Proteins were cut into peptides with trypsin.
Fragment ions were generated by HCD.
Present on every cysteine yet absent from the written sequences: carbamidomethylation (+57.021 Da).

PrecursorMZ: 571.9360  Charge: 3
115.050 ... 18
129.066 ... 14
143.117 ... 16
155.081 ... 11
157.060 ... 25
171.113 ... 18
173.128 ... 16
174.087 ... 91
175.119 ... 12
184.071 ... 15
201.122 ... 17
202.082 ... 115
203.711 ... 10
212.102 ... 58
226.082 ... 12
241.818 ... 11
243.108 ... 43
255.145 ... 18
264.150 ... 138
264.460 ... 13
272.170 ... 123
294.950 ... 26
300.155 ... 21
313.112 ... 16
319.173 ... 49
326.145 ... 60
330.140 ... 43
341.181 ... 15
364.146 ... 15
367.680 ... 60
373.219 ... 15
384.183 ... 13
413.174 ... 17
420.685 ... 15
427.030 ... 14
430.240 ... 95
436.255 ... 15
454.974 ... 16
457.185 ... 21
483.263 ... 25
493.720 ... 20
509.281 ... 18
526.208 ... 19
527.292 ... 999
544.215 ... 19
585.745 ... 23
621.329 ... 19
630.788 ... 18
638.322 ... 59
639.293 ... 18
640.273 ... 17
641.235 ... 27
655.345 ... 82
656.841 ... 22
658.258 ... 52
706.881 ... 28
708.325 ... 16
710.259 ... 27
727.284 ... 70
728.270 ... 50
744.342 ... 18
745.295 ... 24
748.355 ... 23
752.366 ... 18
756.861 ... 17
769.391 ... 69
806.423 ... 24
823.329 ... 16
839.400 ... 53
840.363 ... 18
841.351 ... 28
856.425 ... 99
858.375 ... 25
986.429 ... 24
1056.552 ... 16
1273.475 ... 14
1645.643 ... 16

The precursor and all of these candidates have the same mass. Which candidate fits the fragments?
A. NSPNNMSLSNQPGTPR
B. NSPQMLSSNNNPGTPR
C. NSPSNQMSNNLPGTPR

A, namely NSPNNMSLSNQPGTPR. Matched b and y ions: 16 for A, 9 for B and 9 for C.

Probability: 98%
Matched peaks: {"175.119": "y1", "272.170": "y2", "373.219": "y3", "430.240": "y4", "527.292": "y5", "264.150": "y5 2+", "655.345": "y6", "769.391": "y7", "856.425": "y8", "1056.552": "y10", "756.861": "y14 2+", "202.082": "b2", "413.174": "b4", "658.258": "b6", "745.295": "b7", "858.375": "b8", "255.145": "y2-NH3", "509.281": "y5-H2O", "638.322": "y6-NH3", "319.173": "y6-H2O 2+", "752.366": "y7-NH3", "839.400": "y8-NH3", "748.355": "y14-NH3 2+", "184.071": "b2-H2O", "641.235": "b6-NH3", "727.284": "b7-H2O", "728.270": "b7-NH3", "840.363": "b8-H2O", "841.351": "b8-NH3", "174.087": "a2", "155.081": "PG internal", "173.128": "SL-CO internal", "201.122": "SL internal", "212.102": "PN internal", "243.108": "NQ internal", "326.145": "PNN internal", "330.140": "SNQ internal", "457.185": "PNNM internal", "544.215": "PNNMS internal"}